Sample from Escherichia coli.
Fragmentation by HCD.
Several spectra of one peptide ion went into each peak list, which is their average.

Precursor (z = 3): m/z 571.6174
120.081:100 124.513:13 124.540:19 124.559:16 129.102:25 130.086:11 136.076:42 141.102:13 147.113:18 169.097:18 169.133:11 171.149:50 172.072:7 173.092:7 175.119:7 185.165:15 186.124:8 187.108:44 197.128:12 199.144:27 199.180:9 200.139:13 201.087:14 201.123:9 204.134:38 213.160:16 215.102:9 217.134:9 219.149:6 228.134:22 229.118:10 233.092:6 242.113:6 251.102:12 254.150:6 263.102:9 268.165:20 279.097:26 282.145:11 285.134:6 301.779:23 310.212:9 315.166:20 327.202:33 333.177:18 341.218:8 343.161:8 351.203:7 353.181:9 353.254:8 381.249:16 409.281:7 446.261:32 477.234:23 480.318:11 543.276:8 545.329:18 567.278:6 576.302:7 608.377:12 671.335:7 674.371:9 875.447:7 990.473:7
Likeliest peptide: VVYDVFDSNEVLEGK
Posterior probability: 99%
Chemical formula: C77H117N17O27
Matched intensity: 60%
Cleavages seen: 11 of 14
Protein: Putrescine-binding periplasmic protein PotF (potF, P31133)
Protein's organism: Escherichia coli
Labelled peaks: 147.113 [y1]; 204.134 [y2]; 333.177 [y3]; 446.261 [y4]; 545.329 [y5]; 674.371 [y6]; 875.447 [y8]; 990.473 [y9]; 199.144 [b2]; 477.234 [b4]; 576.302 [b5]; 129.102 [y1-H2O]; 130.086 [y1-NH3]; 186.124 [y2-H2O]; 187.108 [y2-NH3]; 315.166 [y3-H2O]; 171.149 [a2]; 185.165 [int. VL-CO]; 201.123 [int. EV-CO]; 213.160 [int. VL]; 215.102 [int. DV]; 229.118 [int. EV]; 251.102 [int. YD-CO]; 263.102 [int. FD]; 279.097 [int. YD]; 343.161 [int. NEV]; 120.081 [imm(F)]; 136.076 [imm(Y)]